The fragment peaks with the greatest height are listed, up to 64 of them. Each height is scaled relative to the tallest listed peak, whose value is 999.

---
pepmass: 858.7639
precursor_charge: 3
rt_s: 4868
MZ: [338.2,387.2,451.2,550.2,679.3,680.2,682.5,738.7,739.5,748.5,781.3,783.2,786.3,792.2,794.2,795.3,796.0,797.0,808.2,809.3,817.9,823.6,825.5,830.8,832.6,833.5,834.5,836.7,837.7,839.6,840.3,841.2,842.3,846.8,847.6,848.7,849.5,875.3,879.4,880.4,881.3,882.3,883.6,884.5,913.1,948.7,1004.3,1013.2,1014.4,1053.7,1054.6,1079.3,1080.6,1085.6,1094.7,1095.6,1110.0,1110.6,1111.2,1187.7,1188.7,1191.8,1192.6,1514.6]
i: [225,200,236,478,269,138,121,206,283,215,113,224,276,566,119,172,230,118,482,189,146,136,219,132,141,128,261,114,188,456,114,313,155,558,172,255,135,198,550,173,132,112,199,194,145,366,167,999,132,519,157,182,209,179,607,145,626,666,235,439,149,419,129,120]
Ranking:
1. VTPEDILLKEELDSLAEEYPDR | 0.90
Modifications: none | Formula: C113H180N26O42 | Monoisotopic mass: 2573.2748 Da | Error: -1.9 ppm | Share of listed intensity explained: 46% | Bonds covered: 7 of 21 | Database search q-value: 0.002 | Observed mass: 2573.270 Da | Specificity: one end was not made by the enzyme | Order not fixed by the main ion series: V1-T2, P3-D13, S14-L15, P20-R22
Annotation: 387.2 = y3, 550.2 = y4, 679.3 = y5, 680.2 = y5 M+1, 739.5 = b13-H2O++, 748.5 = b13++, 783.2 = y13++ or b14-H2O++, 792.2 = b14++ or y20+++, 808.2 = y6, 809.3 = y6 M+1, 839.6 = b15-H2O++, 848.7 = b15++, 879.4 = y7, 880.4 = y7 M+1, 948.7 = b17++, 1013.2 = b18++, 1079.3 = y9, 1085.6 = b19-H2O++, 1094.7 = b19++, 1187.7 = y20++, 1191.8 = b21-H2O++

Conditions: Proteolysis was carried out with trypsin. MS/MS fragmentation: CID. Fragments were measured at unit resolution, so match them within 0.5 m/z.